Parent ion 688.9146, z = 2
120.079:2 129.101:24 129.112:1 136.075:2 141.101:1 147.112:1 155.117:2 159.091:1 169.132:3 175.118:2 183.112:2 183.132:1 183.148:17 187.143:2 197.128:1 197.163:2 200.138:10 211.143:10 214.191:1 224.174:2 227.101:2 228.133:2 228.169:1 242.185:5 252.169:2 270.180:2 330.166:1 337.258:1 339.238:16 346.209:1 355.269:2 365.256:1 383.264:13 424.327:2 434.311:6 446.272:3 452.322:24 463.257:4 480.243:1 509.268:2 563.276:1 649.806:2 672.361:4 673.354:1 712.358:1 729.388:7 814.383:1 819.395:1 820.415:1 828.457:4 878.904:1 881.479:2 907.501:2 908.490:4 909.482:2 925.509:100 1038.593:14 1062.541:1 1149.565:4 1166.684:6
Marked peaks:
- y1, 175.12
- y4, 446.27
- y6, 672.36
- y7, 729.39
- y8, 828.46
- y9, 925.51
- y9++, 463.26
- y10, 1038.59
- y11, 1166.68
- b2, 211.14
- b3, 339.24
- b4, 452.32
- y7-NH3, 712.36
- y9-H2O, 907.50
- y9-NH3, 908.49
- b4-H2O, 434.31
- a2, 183.15
- a4, 424.33
- internal PV-CO, 169.13
- internal PV, 197.13
- internal IK-CO, 214.19
- internal PE, 227.10
- internal IK, 242.19
- internal IKI, 355.27
- internal PVGPE, 480.24
- immonium R, 129.11
Potential peptides:
- PIKIPVGPETLGR - near certain, 99%
Modifications: none | Elemental formula: C63H109N17O17 | Source protein: ATP synthase F(1) complex subunit beta, mitochondrial (ATP5F1B, P06576) | Taxon: Homo sapiens | Specificity: one end was not made by the enzyme | Order not fixed by the main ion series: P1-I2, P8-E9, T10-G12

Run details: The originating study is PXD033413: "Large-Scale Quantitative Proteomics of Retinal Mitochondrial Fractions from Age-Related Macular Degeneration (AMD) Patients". The sample under study is from Homo sapiens. The sample: material: retinal pigment epithelium, organelle-enriched fraction; clinical group: no AMD (Minnesota Grading System stage 1). The protease used was trypsin. Instrument of acquisition: Orbitrap Fusion Lumos.